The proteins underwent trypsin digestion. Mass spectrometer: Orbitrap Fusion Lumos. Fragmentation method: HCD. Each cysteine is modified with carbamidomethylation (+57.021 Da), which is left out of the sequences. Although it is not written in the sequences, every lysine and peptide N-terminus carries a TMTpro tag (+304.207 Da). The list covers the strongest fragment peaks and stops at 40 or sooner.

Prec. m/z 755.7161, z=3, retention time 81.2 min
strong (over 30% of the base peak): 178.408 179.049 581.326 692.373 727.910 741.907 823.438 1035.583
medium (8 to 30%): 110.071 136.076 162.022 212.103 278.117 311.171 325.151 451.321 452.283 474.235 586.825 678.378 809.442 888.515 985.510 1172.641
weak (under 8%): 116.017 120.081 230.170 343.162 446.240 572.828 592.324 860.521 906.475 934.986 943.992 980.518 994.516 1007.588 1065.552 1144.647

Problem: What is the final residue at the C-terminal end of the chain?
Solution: C, cysteine.

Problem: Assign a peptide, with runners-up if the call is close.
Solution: FEPPLFHPNVYPSGTVC (confidence 99%)

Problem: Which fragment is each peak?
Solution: immonium H at 110.071, immonium F at 120.081, immonium Y at 136.076, y1 at 179.049, internal-PN at 212.103, y2 at 278.117, internal-PNV at 311.171, internal-PSGT at 343.162, b1 at 452.283, internal-PNVY at 474.235, b2 at 581.326, b7^2+ at 586.825, internal-PPLFH at 592.324, b3 at 678.378, b9^2+ at 692.373, b10^2+ at 741.907, b11^2+ at 823.438, a5 at 860.521, b5 at 888.515, b13-H2O^2+ at 906.475, b14-H2O^2+ at 934.986, b14^2+ at 943.992, b15-H2O^2+ at 985.510, b15^2+ at 994.516, a6 at 1007.588, b6 at 1035.583, a7 at 1144.647, b7 at 1172.641